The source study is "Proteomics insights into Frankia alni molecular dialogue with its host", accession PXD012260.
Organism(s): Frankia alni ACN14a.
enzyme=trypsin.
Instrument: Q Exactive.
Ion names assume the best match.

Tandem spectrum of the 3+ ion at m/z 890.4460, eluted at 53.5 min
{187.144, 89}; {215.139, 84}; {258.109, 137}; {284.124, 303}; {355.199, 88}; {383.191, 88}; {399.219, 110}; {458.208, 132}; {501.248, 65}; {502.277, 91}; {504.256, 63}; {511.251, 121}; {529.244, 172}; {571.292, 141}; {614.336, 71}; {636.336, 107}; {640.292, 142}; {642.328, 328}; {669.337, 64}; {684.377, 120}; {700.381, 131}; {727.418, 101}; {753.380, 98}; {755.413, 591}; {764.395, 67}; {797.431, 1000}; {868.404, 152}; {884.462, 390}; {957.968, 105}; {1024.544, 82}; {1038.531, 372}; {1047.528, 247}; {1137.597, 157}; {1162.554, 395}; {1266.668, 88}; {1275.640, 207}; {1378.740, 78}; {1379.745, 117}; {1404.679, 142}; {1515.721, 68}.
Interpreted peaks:
- 258.109: int QE
- 284.124: int PAD
- 383.191: int PADV
- 399.219: y7^2
- 458.208: int PTC[+57.0215]V
- 501.248: a5
- 502.277: y4
- 504.256: int PPTHA
- 511.251: int PADVQ
- 529.244: b5
- 571.292: int PTC[+57.0215]VI
- 614.336: a6
- 640.292: int PADVQE
- 642.328: b6
- 684.377: int PTC[+57.0215]VIL
- 700.381: y6
- 727.418: a7
- 755.413: b7
- 797.431: y7
- 884.462: y8
- 957.968: y17^2
- 1038.531: b10
- 1047.528: y9
- 1137.597: b11
- 1162.554: y10
- 1275.640: y11
- 1404.679: y12
- 1515.721: y13-NH3
Plausible peptides:
1) APTC[+57.0215]VILPADVQELDYSPPTHAFK, probability 0.99
Mods: carbamidomethylation on C4
Matched intensity: 84%
Bond coverage: 13 of 23
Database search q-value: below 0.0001
Protein: Pyruvate dehydrogenase (FRAAL1802, Q0RPS6)
Location: 155-178
Protein's organism: Frankia alni
Precursor neutral mass: 2668.316 Da
Residues the ladder does not order: A1-V5, P8-D10, P19-T20, H21-K24
Likely also present: TLGEPSAVFLGAPGTYAK (2+, m/z 889.97): b2 215.139, y6 636.336, y8 764.395, y10 1024.544, y14 1378.740